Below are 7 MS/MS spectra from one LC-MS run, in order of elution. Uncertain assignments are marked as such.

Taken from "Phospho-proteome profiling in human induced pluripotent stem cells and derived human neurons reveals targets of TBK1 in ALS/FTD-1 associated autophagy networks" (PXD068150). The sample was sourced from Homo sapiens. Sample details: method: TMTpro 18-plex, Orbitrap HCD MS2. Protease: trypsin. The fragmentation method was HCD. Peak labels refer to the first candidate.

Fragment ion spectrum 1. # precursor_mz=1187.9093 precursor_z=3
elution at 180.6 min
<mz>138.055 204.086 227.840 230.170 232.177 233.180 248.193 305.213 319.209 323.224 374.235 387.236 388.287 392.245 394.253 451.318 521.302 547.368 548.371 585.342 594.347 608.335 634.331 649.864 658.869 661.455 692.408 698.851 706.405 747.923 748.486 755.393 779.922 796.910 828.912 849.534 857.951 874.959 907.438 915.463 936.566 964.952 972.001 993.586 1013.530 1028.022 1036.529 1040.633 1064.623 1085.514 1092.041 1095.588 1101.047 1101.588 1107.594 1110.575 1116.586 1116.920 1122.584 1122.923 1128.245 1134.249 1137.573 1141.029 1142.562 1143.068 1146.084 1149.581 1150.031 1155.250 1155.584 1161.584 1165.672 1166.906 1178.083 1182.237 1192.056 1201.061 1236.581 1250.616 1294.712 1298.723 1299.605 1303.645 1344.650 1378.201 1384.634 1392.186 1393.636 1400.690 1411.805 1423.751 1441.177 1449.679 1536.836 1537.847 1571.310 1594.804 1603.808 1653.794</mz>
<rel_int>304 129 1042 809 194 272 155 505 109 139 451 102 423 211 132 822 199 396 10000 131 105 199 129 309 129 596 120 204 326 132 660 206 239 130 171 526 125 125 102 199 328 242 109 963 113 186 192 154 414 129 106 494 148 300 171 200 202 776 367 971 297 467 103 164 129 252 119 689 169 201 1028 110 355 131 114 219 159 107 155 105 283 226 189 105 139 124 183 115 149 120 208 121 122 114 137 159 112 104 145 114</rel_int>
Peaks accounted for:
| m/z | ion |
|---|---|
| 451.318 | y1+ |
| 548.371 | y2+ |
| 661.455 | y3+ |
| 748.486 | y4+ |
| 849.534 | y5+ |
| 936.566 | y6+ |
| 993.586 | y7+ |
| 1064.623 | y8+ |
| 1165.672 | y9+ |
| 1294.712 | y10+ |
| 1423.751 | y11+ |
| 1536.836 | y12+ |
| 634.331 | b5++ |
| 698.851 | b6++ |
| 755.393 | b7++ |
| 828.912 | b8++ |
| 521.302 | b2-H3PO4+ |
| 608.335 | b3-H3PO4+ |
| 1040.633 | b4-H3PO4+ |
| 1250.616 | b5-NH3+ |
| 585.342 | b5-H3PO4++ |
| 1298.723 | b6-H3PO4+ |
| 649.864 | b6-H3PO4++ |
| 1411.805 | b7-H3PO4+ |
| 706.405 | b7-H3PO4++ |
| 779.922 | b8-H3PO4++ |
| 1085.514 | b13-H3PO4++ |
| 1150.031 | b14-H3PO4++ |
| 1155.250 | precursor-H3PO4+++ |
| 1182.237 | precursor-NH3+++ |
| 305.213 | intact tag |
| 1537.847 | y12+ 13C |
Assignment: [+304.2071]-S[+79.9663]FSK[+304.2071]EELM[+15.9949]SS[+79.9663]DLEETAGSTSIPK[+304.2071] [speculative]; alternatively [+304.2071]-S[+79.9663]FSK[+304.2071]EELM[+15.9949]S[+79.9663]SDLEETAGSTSIPK[+304.2071] [speculative]; alternatively [+304.2071]-SFS[+79.9663]K[+304.2071]EELM[+15.9949]SS[+79.9663]DLEETAGSTSIPK[+304.2071] [speculative]; alternatively [+304.2071]-SFS[+79.9663]K[+304.2071]EELM[+15.9949]S[+79.9663]SDLEETAGSTSIPK[+304.2071] [speculative]
Observed mass: 3560.706 Da

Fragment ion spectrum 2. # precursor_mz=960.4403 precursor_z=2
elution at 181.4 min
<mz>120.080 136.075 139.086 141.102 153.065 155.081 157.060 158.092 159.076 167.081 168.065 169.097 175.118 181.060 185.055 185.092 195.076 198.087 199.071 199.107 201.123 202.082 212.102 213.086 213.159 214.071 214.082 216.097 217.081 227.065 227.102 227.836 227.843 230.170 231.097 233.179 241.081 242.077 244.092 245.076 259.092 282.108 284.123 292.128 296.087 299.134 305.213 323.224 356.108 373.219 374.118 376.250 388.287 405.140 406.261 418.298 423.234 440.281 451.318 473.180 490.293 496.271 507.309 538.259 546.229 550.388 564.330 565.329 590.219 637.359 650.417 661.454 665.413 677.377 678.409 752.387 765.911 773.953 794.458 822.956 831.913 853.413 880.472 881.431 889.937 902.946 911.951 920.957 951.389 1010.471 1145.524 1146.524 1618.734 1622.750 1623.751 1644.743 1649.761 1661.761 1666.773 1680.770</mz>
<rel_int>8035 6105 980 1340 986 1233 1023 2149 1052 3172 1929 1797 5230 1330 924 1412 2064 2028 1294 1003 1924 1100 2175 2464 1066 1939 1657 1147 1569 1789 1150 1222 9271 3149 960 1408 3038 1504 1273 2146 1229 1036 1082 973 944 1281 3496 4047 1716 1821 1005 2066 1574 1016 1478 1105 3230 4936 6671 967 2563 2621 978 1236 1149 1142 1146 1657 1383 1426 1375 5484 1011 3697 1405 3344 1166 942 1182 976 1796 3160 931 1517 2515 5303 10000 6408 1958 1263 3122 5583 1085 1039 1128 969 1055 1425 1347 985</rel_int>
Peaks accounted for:
| m/z | ion |
|---|---|
| 175.118 | y1+ |
| 423.234 | y3+ |
| 538.259 | y4+ |
| 1145.524 | y9+ |
| 406.261 | b1+ |
| 507.309 | b2+ |
| 158.092 | y1-NH3+ |
| 677.377 | b4-H3PO4+ |
| 120.080 | immonium F |
| 305.213 | intact tag |
Assignment: [+304.2071]-TTTS[+79.9663]PFFSEDTFR [fair]; alternatively [+304.2071]-TTT[+79.9663]SPFFSEDTFR [speculative]
Observed mass: 1918.866 Da

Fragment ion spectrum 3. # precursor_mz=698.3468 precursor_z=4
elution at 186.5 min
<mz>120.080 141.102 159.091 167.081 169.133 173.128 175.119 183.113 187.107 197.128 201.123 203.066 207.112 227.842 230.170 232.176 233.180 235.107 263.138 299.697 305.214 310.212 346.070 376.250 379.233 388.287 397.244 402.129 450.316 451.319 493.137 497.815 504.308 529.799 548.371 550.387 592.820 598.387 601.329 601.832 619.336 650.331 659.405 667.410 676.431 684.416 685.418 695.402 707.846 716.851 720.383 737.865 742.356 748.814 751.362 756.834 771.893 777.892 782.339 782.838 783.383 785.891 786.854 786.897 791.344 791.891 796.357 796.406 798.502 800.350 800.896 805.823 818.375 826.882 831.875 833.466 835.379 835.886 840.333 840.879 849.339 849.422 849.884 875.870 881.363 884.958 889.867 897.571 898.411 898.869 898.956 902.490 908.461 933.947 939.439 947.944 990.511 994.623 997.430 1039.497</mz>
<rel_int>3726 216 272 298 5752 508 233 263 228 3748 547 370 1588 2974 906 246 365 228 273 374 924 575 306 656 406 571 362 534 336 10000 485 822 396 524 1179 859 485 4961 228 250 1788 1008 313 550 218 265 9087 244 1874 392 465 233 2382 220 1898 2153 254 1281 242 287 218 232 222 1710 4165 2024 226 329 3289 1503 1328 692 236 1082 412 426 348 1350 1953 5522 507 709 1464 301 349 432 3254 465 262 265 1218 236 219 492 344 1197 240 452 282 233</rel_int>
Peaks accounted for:
| m/z | ion |
|---|---|
| 451.319 | y1+ |
| 598.387 | y2+ |
| 299.697 | y2++ |
| 685.418 | y3+ |
| 798.502 | y4+ |
| 897.571 | y5+ |
| 994.623 | y6+ |
| 497.815 | y6++ |
| 376.250 | b1+ |
| 504.308 | b2+ |
| 619.336 | b3+ |
| 720.383 | b4+ |
| 833.466 | b5+ |
| 805.823 | b11++ |
| 849.339 | b12++ |
| 898.869 | b13++ |
| 667.410 | y3-H2O+ |
| 601.329 | b3-H2O+ |
| 902.490 | b6-H3PO4+ |
| 529.799 | b7-H3PO4++ |
| 756.834 | b11-H3PO4++ |
| 800.350 | b12-H3PO4++ |
| 840.333 | b12-H2O++ |
| 849.884 | b13-H3PO4++ |
| 889.867 | b13-H2O++ |
| 898.411 | b14-H3PO4++ |
| 947.944 | b15-H3PO4++ |
| 169.133 | int. VP-CO |
| 173.128 | int. IS-CO |
| 183.113 | int. IS-H2O |
| 187.107 | int. SV |
| 197.128 | int. VP |
| 201.123 | int. IS |
| 203.066 | int. DS |
| 207.112 | int. SF-CO |
| 235.107 | int. SF |
| 310.212 | int. PVI |
| 397.244 | int. PVIS |
| 120.080 | immonium F |
| 305.214 | intact tag |
Assignment: [+304.2071]-AQDTIS[+79.9663]RGS[+79.9663]DDSVPVISFK[+304.2071] [good]; alternatively [+304.2071]-AQDTIS[+79.9663]RGSDDS[+79.9663]VPVISFK[+304.2071] [speculative]
Share of listed intensity explained: 59% | Cleavages seen: 13 of 18 | Observed mass: 2789.358 Da

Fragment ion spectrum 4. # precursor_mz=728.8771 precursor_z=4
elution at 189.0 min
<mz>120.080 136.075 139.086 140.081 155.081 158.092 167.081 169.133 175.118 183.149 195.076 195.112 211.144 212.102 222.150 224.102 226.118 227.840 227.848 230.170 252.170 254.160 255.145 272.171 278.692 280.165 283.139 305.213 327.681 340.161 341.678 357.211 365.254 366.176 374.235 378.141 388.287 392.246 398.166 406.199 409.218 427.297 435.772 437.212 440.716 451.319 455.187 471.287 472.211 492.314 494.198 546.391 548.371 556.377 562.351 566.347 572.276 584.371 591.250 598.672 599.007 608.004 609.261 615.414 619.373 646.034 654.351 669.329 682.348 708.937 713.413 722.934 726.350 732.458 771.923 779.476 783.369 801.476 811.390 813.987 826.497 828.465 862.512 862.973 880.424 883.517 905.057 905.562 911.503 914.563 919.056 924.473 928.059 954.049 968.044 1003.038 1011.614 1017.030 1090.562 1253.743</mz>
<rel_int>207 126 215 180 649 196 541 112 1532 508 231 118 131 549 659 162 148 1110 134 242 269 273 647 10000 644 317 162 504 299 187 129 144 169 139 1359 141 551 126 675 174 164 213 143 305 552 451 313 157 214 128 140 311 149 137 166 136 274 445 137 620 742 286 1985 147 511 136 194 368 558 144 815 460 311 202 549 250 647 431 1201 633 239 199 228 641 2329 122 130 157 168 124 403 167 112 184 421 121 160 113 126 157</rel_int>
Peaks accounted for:
| m/z | ion |
|---|---|
| 175.118 | y1+ |
| 272.171 | y2+ |
| 572.276 | y6+ |
| 669.329 | y7+ |
| 726.350 | y8+ |
| 783.369 | y9+ |
| 880.424 | y10+ |
| 440.716 | y10++ |
| 1090.562 | y12+ |
| 472.211 | b1+ |
| 682.348 | b3+ |
| 811.390 | b4+ |
| 924.473 | b5+ |
| 771.923 | b8++ |
| 828.465 | b9++ |
| 1017.030 | b12++ |
| 158.092 | y1-NH3+ |
| 254.160 | y2-H2O+ |
| 255.145 | y2-NH3+ |
| 471.287 | b2-H3PO4+ |
| 584.371 | b3-H3PO4+ |
| 713.413 | b4-H3PO4+ |
| 826.497 | b5-H3PO4+ |
| 883.517 | b6-H3PO4+ |
| 722.934 | b8-H3PO4++ |
| 779.476 | b9-H3PO4++ |
| 862.973 | b10-H3PO4++ |
| 911.503 | b11-H3PO4++ |
| 968.044 | b12-H3PO4++ |
| 654.351 | a3+ |
| 155.081 | int. PG |
| 183.149 | int. PL-CO |
| 211.144 | int. PL |
| 212.102 | int. PGG |
| 226.118 | int. PGA |
| 283.139 | int. GPGA |
| 366.176 | int. PGGPG |
| 378.141 | int. LS[+79.9663]P |
| 398.166 | int. PGAGD |
| 437.212 | int. PGGPGA |
| 546.391 | int. K[+304.2071]L |
| 562.351 | int. EK[+304.2071] |
| 619.373 | int. GEK[+304.2071] |
| 732.458 | int. LGEK[+304.2071] |
| 305.213 | intact tag |
Assignment: [+304.2071]-S[+79.9663]PLELGEK[+304.2071]LS[+79.9663]PLPGGPGAGDPR [firm]
Share of listed intensity explained: 63% | Cleavages seen: 14 of 21 | Observed mass: 2911.479 Da

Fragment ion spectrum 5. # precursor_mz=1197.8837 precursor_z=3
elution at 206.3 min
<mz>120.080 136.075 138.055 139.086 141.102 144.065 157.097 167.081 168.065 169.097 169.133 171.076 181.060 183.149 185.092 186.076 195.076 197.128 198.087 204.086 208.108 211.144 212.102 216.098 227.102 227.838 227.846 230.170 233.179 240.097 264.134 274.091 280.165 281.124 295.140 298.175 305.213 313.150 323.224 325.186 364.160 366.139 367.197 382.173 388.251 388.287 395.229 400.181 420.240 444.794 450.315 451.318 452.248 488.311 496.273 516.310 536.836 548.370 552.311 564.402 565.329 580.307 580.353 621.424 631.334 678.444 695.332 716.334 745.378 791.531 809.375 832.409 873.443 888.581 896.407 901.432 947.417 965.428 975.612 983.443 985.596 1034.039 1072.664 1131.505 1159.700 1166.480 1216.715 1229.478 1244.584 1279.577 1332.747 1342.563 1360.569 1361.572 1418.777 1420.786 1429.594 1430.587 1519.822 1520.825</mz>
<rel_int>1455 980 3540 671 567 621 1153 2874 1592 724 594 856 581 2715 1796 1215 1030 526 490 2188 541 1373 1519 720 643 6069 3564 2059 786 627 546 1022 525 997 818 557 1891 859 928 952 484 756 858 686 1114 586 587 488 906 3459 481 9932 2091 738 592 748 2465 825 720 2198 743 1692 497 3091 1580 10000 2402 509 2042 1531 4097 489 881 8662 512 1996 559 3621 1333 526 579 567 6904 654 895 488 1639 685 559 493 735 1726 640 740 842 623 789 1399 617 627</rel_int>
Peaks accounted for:
| m/z | ion |
|---|---|
| 451.318 | y1+ |
| 564.402 | y2+ |
| 621.424 | y3+ |
| 678.444 | y4+ |
| 791.531 | y5+ |
| 888.581 | y6+ |
| 444.794 | y6++ |
| 975.612 | y7+ |
| 488.311 | y7++ |
| 1072.664 | y8+ |
| 536.836 | y8++ |
| 1159.700 | y9+ |
| 580.353 | y9++ |
| 1216.715 | y10+ |
| 1418.777 | y12+ |
| 1519.822 | y13+ |
| 452.248 | b1+ |
| 580.307 | b2+ |
| 516.310 | b2-CH4SO+ |
| 1229.478 | b8-NH3+ |
| 1342.563 | b9-NH3+ |
| 552.311 | a2+ |
| 157.097 | int. PS-CO |
| 167.081 | int. PS-H2O |
| 183.149 | int. PL-CO |
| 185.092 | int. PS |
| 198.087 | int. NT-H2O |
| 211.144 | int. PL |
| 212.102 | int. PN |
| 216.098 | int. NT |
| 280.165 | int. PSI-H2O |
| 295.140 | int. PNT-H2O |
| 298.175 | int. PSI |
| 313.150 | int. PNT |
| 325.186 | int. PLGG |
| 395.229 | int. PSPL |
| 400.181 | int. PNTS |
| 120.080 | immonium F |
| 305.213 | intact tag |
| 1520.825 | y13+ 13C |
Assignment: [+304.2071]-M[+15.9949]QNNSS[+79.9663]PSIS[+79.9663]PNTSFTSDGSPSPLGGIK[+304.2071] [speculative]; alternatively [+304.2071]-M[+15.9949]QNNS[+79.9663]SPSIS[+79.9663]PNTSFTSDGSPSPLGGIK[+304.2071] [speculative]; alternatively [+304.2071]-M[+15.9949]QNNS[+79.9663]S[+79.9663]PSISPNTSFTSDGSPSPLGGIK[+304.2071] [speculative]; alternatively [+304.2071]-M[+15.9949]QNNSSPS[+79.9663]IS[+79.9663]PNTSFTSDGSPSPLGGIK[+304.2071] [speculative]
Observed mass: 3590.629 Da

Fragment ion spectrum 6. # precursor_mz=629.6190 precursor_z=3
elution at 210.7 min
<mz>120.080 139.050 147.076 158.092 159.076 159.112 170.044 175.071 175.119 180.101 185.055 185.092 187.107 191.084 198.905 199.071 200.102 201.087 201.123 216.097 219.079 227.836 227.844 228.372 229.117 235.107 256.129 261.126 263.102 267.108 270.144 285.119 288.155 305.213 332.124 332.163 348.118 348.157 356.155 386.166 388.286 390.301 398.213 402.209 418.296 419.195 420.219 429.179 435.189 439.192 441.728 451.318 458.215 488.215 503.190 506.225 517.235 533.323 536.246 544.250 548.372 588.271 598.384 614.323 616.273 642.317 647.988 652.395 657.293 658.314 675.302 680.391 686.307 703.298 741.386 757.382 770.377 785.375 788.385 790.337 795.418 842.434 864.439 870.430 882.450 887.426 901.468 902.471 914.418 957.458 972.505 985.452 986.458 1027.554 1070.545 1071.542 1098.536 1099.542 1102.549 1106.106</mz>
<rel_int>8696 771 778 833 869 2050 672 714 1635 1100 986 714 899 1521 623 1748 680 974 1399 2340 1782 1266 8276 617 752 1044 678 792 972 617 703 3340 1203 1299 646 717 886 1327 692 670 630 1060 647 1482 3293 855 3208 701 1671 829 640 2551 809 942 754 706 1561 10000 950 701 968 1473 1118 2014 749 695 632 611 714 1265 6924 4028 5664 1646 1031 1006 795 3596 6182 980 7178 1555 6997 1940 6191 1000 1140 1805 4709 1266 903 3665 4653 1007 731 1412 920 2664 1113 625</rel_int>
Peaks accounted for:
| m/z | ion |
|---|---|
| 147.076 | y1+ |
| 418.296 | b1+ |
| 533.323 | b2+ |
| 680.391 | b3+ |
| 795.418 | b4+ |
| 882.450 | b5+ |
| 216.097 | y2-H3PO4+ |
| 864.439 | b5-H2O+ |
| 390.301 | a1+ |
| 652.395 | a3+ |
| 270.144 | int. SSI-H2O |
| 288.155 | int. SSI |
| 332.163 | int. IM[+15.9949]A |
| 348.157 | int. SIM[+15.9949] |
| 419.195 | int. SIM[+15.9949]A |
| 435.189 | int. SSIM[+15.9949] |
| 120.080 | immonium F |
| 305.213 | intact tag |
Assignment: [+304.2071]-IDFDSVSSIM[+15.9949]ASS[+79.9663]Q [tentative]; alternatively [+304.2071]-IDFDSVS[+79.9663]SIM[+15.9949]ASSQ [speculative]; alternatively [+304.2071]-IDFDSVSS[+79.9663]IM[+15.9949]ASSQ [speculative]; alternatively [+304.2071]-IDFDSVSSIM[+15.9949]AS[+79.9663]SQ [speculative]
Observed mass: 1885.835 Da

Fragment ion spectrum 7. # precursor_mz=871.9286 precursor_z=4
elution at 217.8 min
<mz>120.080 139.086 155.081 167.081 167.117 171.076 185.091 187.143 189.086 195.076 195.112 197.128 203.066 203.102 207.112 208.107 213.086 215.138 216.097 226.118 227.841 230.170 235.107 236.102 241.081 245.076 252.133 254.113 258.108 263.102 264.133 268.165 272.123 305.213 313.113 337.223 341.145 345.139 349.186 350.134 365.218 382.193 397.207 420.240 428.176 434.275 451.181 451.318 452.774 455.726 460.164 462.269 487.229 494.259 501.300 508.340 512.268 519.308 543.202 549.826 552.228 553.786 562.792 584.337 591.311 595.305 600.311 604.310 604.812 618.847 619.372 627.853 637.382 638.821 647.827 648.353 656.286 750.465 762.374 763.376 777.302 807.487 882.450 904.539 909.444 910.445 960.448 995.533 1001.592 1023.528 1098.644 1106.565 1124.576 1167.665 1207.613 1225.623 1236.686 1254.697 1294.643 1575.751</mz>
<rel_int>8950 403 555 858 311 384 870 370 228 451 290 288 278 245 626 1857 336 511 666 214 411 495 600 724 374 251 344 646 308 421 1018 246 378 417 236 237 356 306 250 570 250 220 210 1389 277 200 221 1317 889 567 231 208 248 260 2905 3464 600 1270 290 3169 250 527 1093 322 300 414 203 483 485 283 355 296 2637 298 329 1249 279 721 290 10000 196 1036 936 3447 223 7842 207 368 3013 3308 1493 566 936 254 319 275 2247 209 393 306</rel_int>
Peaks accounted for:
| m/z | ion |
|---|---|
| 451.318 | y1+ |
| 508.340 | y2+ |
| 637.382 | y3+ |
| 750.465 | y4+ |
| 807.487 | y5+ |
| 904.539 | y6+ |
| 452.774 | y6++ |
| 1001.592 | y7+ |
| 501.300 | y7++ |
| 1098.644 | y8+ |
| 549.826 | y8++ |
| 420.240 | b1+ |
| 519.308 | b2+ |
| 648.353 | b3+ |
| 763.376 | b4+ |
| 910.445 | b5+ |
| 1023.528 | b6+ |
| 1124.576 | b7+ |
| 1225.623 | b8+ |
| 619.372 | y3-H2O+ |
| 1167.665 | y9-H3PO4+ |
| 584.337 | y9-H3PO4++ |
| 1254.697 | y10-H3PO4+ |
| 627.853 | y10-H3PO4++ |
| 1106.565 | b7-H2O+ |
| 1207.613 | b8-H2O+ |
| 1294.643 | b9-H2O+ |
| 882.450 | a5+ |
| 995.533 | a6+ |
| 155.081 | int. PG |
| 167.117 | int. PP-CO |
| 171.076 | int. TS-H2O |
| 185.091 | int. TT-H2O |
| 187.143 | int. IT-CO |
| 189.086 | int. TS |
| 195.112 | int. PP |
| 197.128 | int. IT-H2O |
| 203.066 | int. DS |
| 203.102 | int. TT |
| 207.112 | int. SF-CO |
| 215.138 | int. IT |
| 216.097 | int. SQ |
| 235.107 | int. SF |
| 245.076 | int. ED |
| 252.133 | int. PPG |
| 258.108 | int. QE |
| 263.102 | int. DF |
| 268.165 | int. PGL |
| 345.139 | int. SQE |
| 349.186 | int. PPPG |
| 350.134 | int. SFD |
| 365.218 | int. PPGL |
| 397.207 | int. PGLE |
| 451.181 | int. TSFD |
| 460.164 | int. DSQE |
| 462.269 | int. PPPGL |
| 494.259 | int. PPGLE |
| 591.311 | int. PPPGLE |
| 120.080 | immonium F |
| 305.213 | intact tag |
Assignment: [+304.2071]-DVEDFITTSFDSQETLSS[+79.9663]PPPGLEGK[+304.2071] [good]
Share of listed intensity explained: 79% | Cleavages seen: 16 of 25 | Observed mass: 3483.685 Da